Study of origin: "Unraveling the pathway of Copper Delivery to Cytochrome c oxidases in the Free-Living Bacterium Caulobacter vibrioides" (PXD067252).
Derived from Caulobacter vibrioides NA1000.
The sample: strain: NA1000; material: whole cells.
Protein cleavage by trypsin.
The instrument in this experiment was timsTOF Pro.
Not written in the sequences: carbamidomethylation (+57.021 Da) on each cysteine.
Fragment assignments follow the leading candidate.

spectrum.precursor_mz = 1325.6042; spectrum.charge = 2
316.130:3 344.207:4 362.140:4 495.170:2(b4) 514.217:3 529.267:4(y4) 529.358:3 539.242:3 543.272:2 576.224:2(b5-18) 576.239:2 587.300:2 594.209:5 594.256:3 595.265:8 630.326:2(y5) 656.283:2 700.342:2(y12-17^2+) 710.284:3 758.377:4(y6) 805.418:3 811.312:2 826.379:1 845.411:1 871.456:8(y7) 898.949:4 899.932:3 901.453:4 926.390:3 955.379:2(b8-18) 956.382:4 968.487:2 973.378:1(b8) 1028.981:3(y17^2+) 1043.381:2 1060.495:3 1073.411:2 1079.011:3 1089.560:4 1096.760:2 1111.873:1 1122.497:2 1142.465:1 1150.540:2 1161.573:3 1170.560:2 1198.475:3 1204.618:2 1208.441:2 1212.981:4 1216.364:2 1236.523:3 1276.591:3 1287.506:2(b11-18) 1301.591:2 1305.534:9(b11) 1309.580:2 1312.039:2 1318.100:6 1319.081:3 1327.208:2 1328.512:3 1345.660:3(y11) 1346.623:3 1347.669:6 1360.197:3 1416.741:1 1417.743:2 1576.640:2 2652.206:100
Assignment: YDDTVDTYNFAPVN(deam)YIQTPQER
Confidence: more likely than not, 80%
Lower-ranked matches: none close
Precursor neutral mass: 2649.194 Da